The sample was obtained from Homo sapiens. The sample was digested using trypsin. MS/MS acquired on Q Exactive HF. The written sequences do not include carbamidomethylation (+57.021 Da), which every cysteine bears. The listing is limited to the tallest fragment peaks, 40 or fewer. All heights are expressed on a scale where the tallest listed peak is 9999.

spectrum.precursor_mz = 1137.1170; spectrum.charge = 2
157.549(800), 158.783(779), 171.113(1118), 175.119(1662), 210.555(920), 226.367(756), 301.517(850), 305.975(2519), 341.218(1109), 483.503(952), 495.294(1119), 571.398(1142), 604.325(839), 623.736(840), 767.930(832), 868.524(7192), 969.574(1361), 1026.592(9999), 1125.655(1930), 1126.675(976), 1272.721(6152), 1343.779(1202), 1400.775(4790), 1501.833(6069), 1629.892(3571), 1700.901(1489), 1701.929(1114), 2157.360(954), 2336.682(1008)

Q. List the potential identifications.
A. AVIGMTAGATGAFVGTPAEVALIR - 99%

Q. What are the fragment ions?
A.
b2: 171.113
y1: 175.119
b4: 341.218
y5: 571.398
y8: 868.524
y9: 969.574
y10: 1026.592
y11: 1125.655
y12: 1272.721
y13: 1343.779
y14: 1400.775
y15: 1501.833
y17: 1629.892

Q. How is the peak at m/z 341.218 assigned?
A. m/z 341.218 represents b4, namely the first 4 residues (AVIG), charge 1+.

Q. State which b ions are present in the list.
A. b2 and b4.